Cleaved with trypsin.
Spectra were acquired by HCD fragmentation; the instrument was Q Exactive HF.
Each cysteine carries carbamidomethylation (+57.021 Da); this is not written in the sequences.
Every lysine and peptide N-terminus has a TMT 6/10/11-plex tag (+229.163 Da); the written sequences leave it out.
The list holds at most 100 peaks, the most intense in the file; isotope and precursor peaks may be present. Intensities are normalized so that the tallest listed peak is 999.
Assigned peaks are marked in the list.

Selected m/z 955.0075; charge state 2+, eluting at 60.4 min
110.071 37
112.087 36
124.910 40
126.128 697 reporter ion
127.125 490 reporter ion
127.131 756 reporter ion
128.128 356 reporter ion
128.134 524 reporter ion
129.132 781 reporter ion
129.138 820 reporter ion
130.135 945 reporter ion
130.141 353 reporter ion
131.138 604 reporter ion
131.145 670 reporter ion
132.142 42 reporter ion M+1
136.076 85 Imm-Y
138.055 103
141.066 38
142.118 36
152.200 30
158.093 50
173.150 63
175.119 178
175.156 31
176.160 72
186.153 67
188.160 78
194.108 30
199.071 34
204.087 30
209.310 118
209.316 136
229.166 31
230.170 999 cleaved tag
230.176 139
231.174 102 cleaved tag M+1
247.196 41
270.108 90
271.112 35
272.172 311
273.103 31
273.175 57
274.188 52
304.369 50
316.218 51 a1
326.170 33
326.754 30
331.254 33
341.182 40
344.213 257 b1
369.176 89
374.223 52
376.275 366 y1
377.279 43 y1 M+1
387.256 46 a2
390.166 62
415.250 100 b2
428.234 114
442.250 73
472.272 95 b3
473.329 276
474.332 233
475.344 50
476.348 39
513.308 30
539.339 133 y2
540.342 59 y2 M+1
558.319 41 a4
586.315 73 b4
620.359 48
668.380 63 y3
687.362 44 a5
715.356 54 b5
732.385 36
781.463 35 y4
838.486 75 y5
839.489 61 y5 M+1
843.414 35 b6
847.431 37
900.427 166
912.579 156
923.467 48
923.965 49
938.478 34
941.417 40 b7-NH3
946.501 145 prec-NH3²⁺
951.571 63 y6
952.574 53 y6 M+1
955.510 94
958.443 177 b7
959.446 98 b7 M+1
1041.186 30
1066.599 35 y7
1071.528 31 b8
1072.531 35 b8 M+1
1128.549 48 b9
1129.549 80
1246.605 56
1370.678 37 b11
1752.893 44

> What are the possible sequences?
1) NAGNEQDLGIQ[Deamidated]YK	99%

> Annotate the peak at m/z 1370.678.
m/z 1370.678 = b11; the first 11 residues (NAGNEQDLGIQ), charge 1+.

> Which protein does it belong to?
Catenin alpha-1 (CTNNA1, P35221), residues 166 to 178.

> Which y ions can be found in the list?
y1, y2, y3, y4, y5, y6 and y7.